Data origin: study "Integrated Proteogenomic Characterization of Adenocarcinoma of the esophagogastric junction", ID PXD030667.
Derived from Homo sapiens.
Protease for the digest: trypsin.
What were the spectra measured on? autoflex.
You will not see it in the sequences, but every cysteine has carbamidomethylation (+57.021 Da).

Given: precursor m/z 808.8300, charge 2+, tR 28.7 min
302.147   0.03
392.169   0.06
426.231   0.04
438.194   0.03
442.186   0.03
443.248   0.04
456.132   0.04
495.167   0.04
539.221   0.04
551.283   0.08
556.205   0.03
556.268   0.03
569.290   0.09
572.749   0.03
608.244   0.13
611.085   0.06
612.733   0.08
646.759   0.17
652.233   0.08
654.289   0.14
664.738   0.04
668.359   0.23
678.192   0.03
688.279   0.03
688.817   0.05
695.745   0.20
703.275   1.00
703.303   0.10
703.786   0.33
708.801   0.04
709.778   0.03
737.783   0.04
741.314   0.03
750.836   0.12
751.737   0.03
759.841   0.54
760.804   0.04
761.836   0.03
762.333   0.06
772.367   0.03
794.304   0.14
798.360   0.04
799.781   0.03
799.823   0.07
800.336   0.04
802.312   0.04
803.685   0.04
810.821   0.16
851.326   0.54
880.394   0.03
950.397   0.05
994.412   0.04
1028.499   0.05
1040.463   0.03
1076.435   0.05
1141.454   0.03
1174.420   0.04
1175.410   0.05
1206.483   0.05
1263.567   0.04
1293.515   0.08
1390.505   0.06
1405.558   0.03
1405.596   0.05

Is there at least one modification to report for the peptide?
Modified: yes (phosphorylation on S6).

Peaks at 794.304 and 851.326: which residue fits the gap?
For a gap of 57.022, the match is glycine (G), with residue mass 57.021.

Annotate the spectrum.
392.169 y_3, 608.244 y_5, 794.304 y_7, 851.326 y_8, 950.397 y_9, 1174.420 y_11, 652.233 y_12++, 1390.505 y_13, 695.745 y_13++, 443.248 b_4, 880.394 b_9, 1076.435 y_11-H3PO4, 646.759 y_13-H3PO4++, 1405.596 y_14-H3PO4, 703.303 y_14-H3PO4++, 569.290 b_6-H3PO4, 668.359 b_7-H3PO4, 759.841 parent-H3PO4++, 799.823 parent-H2O++

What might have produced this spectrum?
1. LLSEGS(+79.97)VGGESEGCR | confident, 99%

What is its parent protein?
Rho family-interacting cell polarization regulator 2 (RIPOR2, Q9Y4F9), residues 583 to 597.